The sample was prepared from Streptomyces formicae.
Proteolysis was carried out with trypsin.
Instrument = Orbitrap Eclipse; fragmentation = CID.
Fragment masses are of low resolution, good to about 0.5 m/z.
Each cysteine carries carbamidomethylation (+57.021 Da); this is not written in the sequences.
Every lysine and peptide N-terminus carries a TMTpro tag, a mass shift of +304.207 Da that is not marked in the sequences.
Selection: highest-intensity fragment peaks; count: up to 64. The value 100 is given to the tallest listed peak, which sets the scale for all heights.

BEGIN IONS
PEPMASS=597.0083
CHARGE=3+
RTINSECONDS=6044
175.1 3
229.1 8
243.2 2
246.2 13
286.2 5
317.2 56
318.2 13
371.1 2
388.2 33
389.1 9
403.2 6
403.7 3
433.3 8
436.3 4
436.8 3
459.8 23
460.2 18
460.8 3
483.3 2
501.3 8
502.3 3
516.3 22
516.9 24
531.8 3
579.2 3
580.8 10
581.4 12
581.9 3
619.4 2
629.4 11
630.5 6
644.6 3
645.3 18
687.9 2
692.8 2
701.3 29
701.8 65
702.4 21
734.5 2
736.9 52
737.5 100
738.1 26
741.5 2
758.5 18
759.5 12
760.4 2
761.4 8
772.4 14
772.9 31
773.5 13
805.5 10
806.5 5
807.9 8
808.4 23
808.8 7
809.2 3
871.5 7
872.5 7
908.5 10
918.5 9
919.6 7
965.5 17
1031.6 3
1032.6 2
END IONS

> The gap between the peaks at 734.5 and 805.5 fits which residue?
For a gap of 71.0, the match is alanine (A), with residue mass 71.0.

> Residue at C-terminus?
R, that is, arginine.

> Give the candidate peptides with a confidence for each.
NTVDALLEQLAAAR (almost certain, 99%)

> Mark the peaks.
y1 175.1
y2-NH3 229.1
y2 246.2
y3 317.2
y4 388.2
y4 isotope 389.1
y8++ 436.3
b6++ 459.8
y5 501.3
b7++ 516.3
b8++ 580.8
b3 619.4
y6 629.4
y6 isotope 630.5
b9++ 645.3
b10++ 701.8
b4 734.5
b11++ 736.9
y7 758.5
b12++ 772.9
b5 805.5
b5 isotope 806.5
b13++ 808.4
y8 871.5
b6 918.5
b6 isotope 919.6
b7 1031.6